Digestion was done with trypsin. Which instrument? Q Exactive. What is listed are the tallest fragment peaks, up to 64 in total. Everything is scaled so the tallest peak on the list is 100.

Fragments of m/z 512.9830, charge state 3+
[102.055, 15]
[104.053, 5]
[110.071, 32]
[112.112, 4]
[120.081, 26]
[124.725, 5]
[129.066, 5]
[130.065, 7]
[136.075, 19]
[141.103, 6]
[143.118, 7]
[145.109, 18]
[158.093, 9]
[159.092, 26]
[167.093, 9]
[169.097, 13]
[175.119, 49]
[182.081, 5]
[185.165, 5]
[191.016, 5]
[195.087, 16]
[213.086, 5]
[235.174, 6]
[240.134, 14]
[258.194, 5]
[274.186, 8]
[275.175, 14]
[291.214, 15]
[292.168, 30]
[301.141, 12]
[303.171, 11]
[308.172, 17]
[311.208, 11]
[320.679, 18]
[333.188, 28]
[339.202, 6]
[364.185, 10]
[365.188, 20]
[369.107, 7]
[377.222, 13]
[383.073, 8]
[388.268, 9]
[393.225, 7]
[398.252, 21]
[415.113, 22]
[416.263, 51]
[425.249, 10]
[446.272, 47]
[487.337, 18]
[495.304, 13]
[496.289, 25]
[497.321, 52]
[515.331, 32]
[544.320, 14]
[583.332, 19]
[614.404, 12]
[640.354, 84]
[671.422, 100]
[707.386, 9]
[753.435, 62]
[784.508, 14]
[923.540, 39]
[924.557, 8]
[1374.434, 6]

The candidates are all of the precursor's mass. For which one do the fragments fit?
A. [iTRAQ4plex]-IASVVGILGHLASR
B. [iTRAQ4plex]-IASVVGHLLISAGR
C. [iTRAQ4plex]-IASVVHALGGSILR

[iTRAQ4plex]-IASVVGILGHLASR, choice A. Count of matched b and y ions: 16 for A, 7 for B and 6 for C.

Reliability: very high
Fragment ions: [(110.071, "imm H"), (145.109, "whole tag"), (158.093, "y1-NH3"), (167.093, "int. GH-CO"), (175.119, "y1"), (195.087, "int. GH"), (258.194, "b1"), (292.168, "y5^2"), (308.172, "int. LGH"), (320.679, "y6^2"), (333.188, "y3"), (377.222, "y7^2"), (388.268, "a3"), (398.252, "b3-H2O"), (416.263, "b3"), (425.249, "y8-NH3^2"), (446.272, "y4"), (487.337, "a4"), (497.321, "b4-H2O"), (515.331, "b4"), (583.332, "y5"), (614.404, "b5"), (640.354, "y6"), (671.422, "b6"), (753.435, "y7"), (784.508, "b7"), (923.540, "y9")]